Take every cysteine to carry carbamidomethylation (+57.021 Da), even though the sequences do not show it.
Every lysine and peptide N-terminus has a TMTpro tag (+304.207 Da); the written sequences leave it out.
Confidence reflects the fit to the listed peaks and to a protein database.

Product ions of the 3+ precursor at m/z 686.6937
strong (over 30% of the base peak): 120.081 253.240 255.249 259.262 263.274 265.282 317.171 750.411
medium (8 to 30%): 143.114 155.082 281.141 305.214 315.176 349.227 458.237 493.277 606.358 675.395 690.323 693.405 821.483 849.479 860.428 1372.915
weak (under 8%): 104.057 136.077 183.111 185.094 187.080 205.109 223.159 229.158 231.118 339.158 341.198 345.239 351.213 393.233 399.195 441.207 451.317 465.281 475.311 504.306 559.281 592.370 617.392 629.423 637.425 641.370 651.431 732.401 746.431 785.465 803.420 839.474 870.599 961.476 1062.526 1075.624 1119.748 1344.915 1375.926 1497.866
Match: GMLSGVFTTGIMTPGER [confident]
Mods: only the fixed ones
Calculated monoisotopic mass: 2057.0610 Da
Precursor mass error: -0.9 ppm
Intensity explained: 28%
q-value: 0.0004
Protein's organism: Cricetulus griseus
Neutral mass: 2057.059 Da
Assignments:
ion	m/z
imm F	120.08
b5	750.41
b6	849.48
y8	860.43
b2	493.28
y6	690.32
b3	606.36
a6	821.48
y4	458.24
intact tag	305.21
y10	1062.53
y7	803.42
y4-NH3	441.21
y9	961.48
b5-H2O	732.40
a2	465.28
y5	559.28

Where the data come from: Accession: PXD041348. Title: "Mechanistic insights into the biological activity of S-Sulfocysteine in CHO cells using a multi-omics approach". Sample species: Cricetulus griseus. The sample: run type: fraction series; strain: CHO-K1 GS; material: cells; extract: tryptic peptides, high pH reversed-phase fraction; fraction: fraction 4. Enzyme: trypsin. Which instrument? timsTOF Pro.